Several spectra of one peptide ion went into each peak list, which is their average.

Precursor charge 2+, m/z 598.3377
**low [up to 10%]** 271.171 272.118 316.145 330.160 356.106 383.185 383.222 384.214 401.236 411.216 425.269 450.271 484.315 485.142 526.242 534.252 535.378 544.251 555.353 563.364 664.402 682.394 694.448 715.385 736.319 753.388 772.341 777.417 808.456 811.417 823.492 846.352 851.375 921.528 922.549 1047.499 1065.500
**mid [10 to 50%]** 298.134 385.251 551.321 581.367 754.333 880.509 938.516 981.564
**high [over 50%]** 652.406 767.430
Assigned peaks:
  385.25 y3 +PLR
  484.32 y4 +V
  555.35 y5 +A
  652.41 y6 +P
  767.43 y7 +D
  384.21 y7^2+
  880.51 y8 +I
  981.56 y9 +T
  316.15 b3 +DVT
  544.25 b5 +ID
  811.42 b8 +PAV
  271.17 y2-NH3
  298.13 b3-H2O
  411.22 b4-H2O
  526.24 b5-H2O
  330.16 int(TID)
  383.19 int(DPAV)
Top hit: DVTIDPAVPLR (0.99)
PTMs: none; Elemental formula: C53H90N14O17; Monoisotopic mass: 1194.6608 Da; Bonds covered: 7 of 10

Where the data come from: Species: Zea mays. Method used for fragmentation: CID.